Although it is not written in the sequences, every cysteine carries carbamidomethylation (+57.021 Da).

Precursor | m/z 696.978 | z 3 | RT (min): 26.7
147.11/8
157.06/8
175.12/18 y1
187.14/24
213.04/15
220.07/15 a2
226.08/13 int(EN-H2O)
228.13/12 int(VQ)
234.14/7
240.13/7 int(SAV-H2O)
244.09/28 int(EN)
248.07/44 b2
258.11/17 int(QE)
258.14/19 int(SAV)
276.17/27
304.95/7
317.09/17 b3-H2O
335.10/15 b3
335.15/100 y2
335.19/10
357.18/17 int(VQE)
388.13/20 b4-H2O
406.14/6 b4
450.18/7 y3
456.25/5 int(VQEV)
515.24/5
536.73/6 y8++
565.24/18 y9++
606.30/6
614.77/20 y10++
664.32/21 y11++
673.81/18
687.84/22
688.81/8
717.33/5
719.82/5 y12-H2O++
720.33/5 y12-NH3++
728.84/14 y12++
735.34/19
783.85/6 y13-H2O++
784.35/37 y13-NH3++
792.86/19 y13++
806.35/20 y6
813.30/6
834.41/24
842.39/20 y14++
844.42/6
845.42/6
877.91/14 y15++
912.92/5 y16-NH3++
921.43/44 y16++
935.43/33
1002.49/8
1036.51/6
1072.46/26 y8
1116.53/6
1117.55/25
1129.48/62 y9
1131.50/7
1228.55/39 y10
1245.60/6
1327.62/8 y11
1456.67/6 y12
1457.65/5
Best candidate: SCSAVQEVVGHENNKDCR [very high]
Modifications: only the fixed ones; Share of listed intensity explained: 70%; Backbone bonds with an ion: 13 of 17; Protein: Coronin (DPMN_056136, A0A9D4CR63); Position in protein: 205-222; Species: Dreissena polymorpha; Order not shown by the fragments: S1-C2, H11-E12, N13-K15

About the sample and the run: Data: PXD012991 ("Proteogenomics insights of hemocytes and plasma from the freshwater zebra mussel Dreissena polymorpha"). Sample from Dreissena polymorpha. Digestion was done with trypsin. Instrument | Q Exactive.